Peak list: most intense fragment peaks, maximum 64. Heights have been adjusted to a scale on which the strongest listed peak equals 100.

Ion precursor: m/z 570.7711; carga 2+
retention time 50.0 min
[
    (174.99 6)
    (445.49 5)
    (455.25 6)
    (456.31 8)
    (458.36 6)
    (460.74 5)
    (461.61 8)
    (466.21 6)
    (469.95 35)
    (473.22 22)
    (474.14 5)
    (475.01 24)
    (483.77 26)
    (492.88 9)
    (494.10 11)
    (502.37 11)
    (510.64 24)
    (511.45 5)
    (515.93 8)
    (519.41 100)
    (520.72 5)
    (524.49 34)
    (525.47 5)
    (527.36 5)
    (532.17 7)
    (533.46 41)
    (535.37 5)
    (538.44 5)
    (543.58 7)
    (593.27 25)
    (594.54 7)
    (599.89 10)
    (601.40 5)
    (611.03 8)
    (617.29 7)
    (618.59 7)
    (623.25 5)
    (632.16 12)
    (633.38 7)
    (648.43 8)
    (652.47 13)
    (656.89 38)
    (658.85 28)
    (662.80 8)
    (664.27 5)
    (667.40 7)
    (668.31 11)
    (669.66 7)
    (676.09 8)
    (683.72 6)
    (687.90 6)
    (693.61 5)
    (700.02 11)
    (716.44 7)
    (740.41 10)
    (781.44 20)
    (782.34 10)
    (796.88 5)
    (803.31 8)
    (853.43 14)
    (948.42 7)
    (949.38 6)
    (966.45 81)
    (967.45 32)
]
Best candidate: VGMGQKDSYVG
Confidence in the match: very strong
Calculated monoisotopic mass: 1139.5281 Da
Precursor error: -0.4 ppm
Intensity explained: 32%
Backbone bonds with an ion: 8 of 10
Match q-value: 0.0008
Protein's organism: Schizosaccharomyces pombe
Observed mass: 1139.528 Da
Fragment ions: 174.99: y2, 668.31: y6, 853.43: y8, 492.88: y9^2, 473.22: b5, 601.40: b6, 716.44: b7, 803.31: b8, 966.45: b9, 533.46: b10^2, 455.25: b5-H2O, 456.31: b5-NH3, 948.42: b9-H2O, 483.77: b9^2 or y9-H2O^2, 474.14: b5+i, 967.45: b9+i

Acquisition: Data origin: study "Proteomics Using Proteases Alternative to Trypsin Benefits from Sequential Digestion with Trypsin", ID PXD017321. The sample material stems from Schizosaccharomyces pombe OY26. Instrument and fragmentation method: LTQ Orbitrap Elite, CID. Low-resolution MS/MS; allow 0.5 m/z on fragment masses.